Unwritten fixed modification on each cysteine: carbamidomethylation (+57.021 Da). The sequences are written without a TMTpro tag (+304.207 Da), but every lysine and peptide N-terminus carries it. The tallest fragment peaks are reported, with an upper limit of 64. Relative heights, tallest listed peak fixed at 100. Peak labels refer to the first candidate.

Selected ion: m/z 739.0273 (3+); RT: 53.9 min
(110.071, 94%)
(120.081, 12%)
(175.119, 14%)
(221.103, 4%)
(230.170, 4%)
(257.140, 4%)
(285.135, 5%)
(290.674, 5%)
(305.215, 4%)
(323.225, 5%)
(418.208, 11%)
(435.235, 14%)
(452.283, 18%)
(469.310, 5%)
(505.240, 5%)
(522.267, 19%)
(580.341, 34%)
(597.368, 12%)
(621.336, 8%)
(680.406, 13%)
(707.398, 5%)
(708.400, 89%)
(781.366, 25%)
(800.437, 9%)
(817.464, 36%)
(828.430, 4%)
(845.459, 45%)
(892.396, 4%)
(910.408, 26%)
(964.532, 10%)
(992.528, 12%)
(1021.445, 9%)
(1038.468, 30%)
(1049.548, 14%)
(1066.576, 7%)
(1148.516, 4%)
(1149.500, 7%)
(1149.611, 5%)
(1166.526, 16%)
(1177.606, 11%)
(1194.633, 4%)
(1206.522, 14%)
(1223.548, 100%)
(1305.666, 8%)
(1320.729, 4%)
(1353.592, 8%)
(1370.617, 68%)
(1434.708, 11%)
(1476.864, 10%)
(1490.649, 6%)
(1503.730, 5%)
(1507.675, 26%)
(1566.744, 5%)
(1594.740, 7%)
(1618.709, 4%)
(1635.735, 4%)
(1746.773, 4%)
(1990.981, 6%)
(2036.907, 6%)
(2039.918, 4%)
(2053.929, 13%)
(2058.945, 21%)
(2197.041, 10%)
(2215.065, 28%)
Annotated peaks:
mz,ion
1223.548,y10
110.071,immonium H
708.400,b3
1370.617,y11
845.459,b4
817.464,a4
580.341,b2
1038.468,y8
2215.065,parent
910.408,y7
1507.675,y12
781.366,y6
522.267,y4
452.283,b1
1166.526,y9
435.235,y3
175.119,y1
1206.522,y10-NH3
1049.548,b6
680.406,a3
120.081,immonium F
992.528,b5
1177.606,b7
418.208,y3-NH3
1434.708,b9
964.532,a5
1021.445,y8-NH3
621.336,y5
1353.592,y11-NH3
1305.666,b8
1149.500,y9-NH3
1594.740,b10
1490.649,y12-NH3
505.240,y4-NH3
1149.611,a7
1566.744,a10
285.135,int. HF
828.430,b4-NH3
257.140,int. HF-CO
1635.735,y13
305.215,cleaved tag
1746.773,y14-NH3
1148.516,y9-H2O
1618.709,y13-NH3
892.396,y7-H2O
Suggested sequence: FQQHFGQQECVSPYR [almost certain]
Molecular formula: C92[13C]7H144N26[15N]2O28S
Monoisotopic mass: 2214.0601 Da
Share of listed intensity explained: 87%
Protein match: Adenomatous polyposis coli protein (Apc, P70478)
Species: Rattus norvegicus

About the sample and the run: The specimen is from Rattus norvegicus. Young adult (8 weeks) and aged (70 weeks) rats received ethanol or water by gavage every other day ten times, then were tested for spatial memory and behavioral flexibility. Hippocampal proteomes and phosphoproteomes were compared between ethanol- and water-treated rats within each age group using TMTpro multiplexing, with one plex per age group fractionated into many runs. Sample details: material: hippocampus; time: young adult (8 weeks old at start); tmt mix: ethanol gavage and water gavage rats; fraction: 4. Protease: trypsin. The peptides were measured on Q Exactive HF.